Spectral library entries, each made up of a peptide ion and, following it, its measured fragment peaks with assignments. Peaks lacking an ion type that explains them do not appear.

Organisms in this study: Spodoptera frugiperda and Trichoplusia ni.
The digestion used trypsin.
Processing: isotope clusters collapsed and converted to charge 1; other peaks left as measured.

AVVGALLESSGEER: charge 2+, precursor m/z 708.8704
129.102 138 int. VG-CO
143.118 639 a(2)
157.097 141 int. VG
158.092 59 y(1)-NH3
171.113 716 b(2)
175.119 450 y(1)
185.128 57 int. AL
187.071 72 int. GE
215.139 62 int. LE-CO
228.134 408 int. VGA
242.150 188 int. GAL
243.134 59 int. LE
270.181 86 b(3)
299.207 58 a(4)
304.161 301 y(2)
327.203 168 b(4)
341.218 132 int. VGAL
355.232 65 int. GALL
370.245 131 a(5)
398.239 191 b(5)
490.227 105 y(4)
511.324 85 b(6)
577.258 179 y(5)
664.289 614 y(6)
775.318 116 y(7)-H2O
793.331 813 y(7)
888.403 64 y(8)-H2O
906.415 999 y(8)
1001.486 68 y(9)-H2O
1019.500 587 y(9)
1090.537 201 y(10)
1129.543 56 y(11)-H2O
1147.558 818 y(11)
1246.629 273 y(12)
Estimated probability: 0.99

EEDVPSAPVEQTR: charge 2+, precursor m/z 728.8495
157.097 20 int. PS-CO
167.082 44 int. PS-H2O
169.097 10 int. AP
169.134 13 int. VP-CO
175.119 43 y(1)
185.092 33 int. PS
197.128 12 int. VP
231.098 47 a(2)
238.119 62 int. PSA-H2O
241.082 236 b(2)-H2O
245.077 18 int. ED
256.129 39 int. PSA
259.093 52 b(2)
276.167 14 y(2)
326.171 13 int. PVE
356.109 403 b(3)-H2O
374.119 178 b(3)
404.225 43 y(3)
454.231 12 int. PVEQ
533.268 21 y(4)
632.337 13 y(5)
712.365 26 y(6)-NH3
800.426 80 y(7)
887.457 103 y(8)
966.500 23 y(9)-H2O
967.488 41 y(9)-NH3
984.511 999 y(9)
1083.580 24 y(10)
1198.608 29 y(11)
Estimated probability: 0.99

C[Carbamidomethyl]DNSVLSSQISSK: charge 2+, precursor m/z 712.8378
129.102 362 y(1)-H2O
130.087 125 y(1)-NH3
133.043 531 a(1)
147.113 239 y(1)
201.124 82 int. LS
202.082 121 int. NS
216.098 130 int. SQ
216.133 54 y(2)-H2O
234.145 198 y(2)
248.070 111 a(2)
276.065 633 b(2)
283.141 62 int. NSV-H2O
301.149 80 int. NSV
303.128 110 int. SSQ
321.177 650 y(3)
329.182 57 int. SQI
372.096 66 b(3)-H2O
373.080 58 b(3)-NH3
390.108 353 b(3)
416.214 198 int. LSSQ
434.261 294 y(4)
459.129 334 b(4)-H2O
477.140 253 b(4)
545.292 59 y(5)-NH3
562.321 79 y(5)
649.353 273 y(6)
718.372 56 y(7)-H2O
736.384 692 y(7)
831.456 89 y(8)-H2O
849.469 999 y(8)
948.535 255 y(9)
1035.570 195 y(10)
1149.612 123 y(11)
Estimated probability: 0.99